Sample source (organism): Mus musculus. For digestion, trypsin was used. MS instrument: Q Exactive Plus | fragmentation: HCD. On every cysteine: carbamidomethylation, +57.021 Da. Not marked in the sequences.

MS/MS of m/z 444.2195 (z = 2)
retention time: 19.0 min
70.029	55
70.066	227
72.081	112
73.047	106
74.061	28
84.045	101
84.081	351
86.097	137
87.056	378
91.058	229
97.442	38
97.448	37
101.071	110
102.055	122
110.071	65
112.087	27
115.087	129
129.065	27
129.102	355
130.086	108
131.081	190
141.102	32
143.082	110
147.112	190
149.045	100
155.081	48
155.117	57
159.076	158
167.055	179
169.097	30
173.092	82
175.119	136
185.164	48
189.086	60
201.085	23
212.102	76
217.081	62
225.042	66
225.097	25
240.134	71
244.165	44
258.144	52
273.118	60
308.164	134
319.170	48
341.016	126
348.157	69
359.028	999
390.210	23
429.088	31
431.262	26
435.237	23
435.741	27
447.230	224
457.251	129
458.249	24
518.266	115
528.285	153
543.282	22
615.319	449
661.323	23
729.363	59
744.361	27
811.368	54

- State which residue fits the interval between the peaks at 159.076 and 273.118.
  Observed 114.042, residue mass 114.043, matched to asparagine (N).

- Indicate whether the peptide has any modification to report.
  No modification to report.

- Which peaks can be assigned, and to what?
    175.119 y1+ +R
  319.170 y3+ +GS
  390.210 y4+ +A
  447.230 y5+ +G
  518.266 y6+ +A
  615.319 y7+ +P
  308.164 y7++
  729.363 y8+ +N
  159.076 b2+ +SA
  273.118 b3+ +N
  131.081 a2+
  70.066 immonium P
  87.056 immonium N
  112.087 immonium R-NH3

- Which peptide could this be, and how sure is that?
  1. SANPAGAGSR (high, 99%)